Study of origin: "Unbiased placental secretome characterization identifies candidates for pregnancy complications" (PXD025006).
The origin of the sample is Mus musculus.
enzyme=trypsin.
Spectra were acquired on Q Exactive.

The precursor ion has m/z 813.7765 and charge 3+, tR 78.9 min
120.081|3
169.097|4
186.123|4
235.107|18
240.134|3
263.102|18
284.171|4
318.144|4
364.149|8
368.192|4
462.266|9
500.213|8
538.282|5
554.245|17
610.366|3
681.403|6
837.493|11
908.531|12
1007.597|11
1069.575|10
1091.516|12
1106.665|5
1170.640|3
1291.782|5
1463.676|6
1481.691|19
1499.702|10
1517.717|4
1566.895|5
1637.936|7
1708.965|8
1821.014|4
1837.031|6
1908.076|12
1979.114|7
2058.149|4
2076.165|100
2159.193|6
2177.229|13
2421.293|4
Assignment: DFTPAAQAAFQK(+57.02)VVAGVAAALAHK (confidence 90%)
Modified residues: carbamidomethylation on K12
Elemental formula: C111H175N31O31
Precursor error: +0.3 ppm
Intensity explained: 70%
Backbone bonds with an ion: 15 of 23
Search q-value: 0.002
Order taken from the database: D1-F2, Q7-A8, F10-Q11, G16-V17, A19-A22, H23-K24
Peaks accounted for: y2 284.171; y6 610.366; y7 681.403; y9 837.493; y10 908.531; y11 1007.597; y12 1106.665; y13 1291.782; y15 1566.895; y16 1637.936; y18 1837.031; y19 1908.076; y20 1979.114; y21 2076.165; y22 2177.229; b2 263.102; b3 364.149; y22-H2O 2159.193; b22-H2O++ 1069.575; a2 235.107; internal-PA 169.097; internal-PAA 240.134; internal-PAAQ 368.192; immonium F 120.081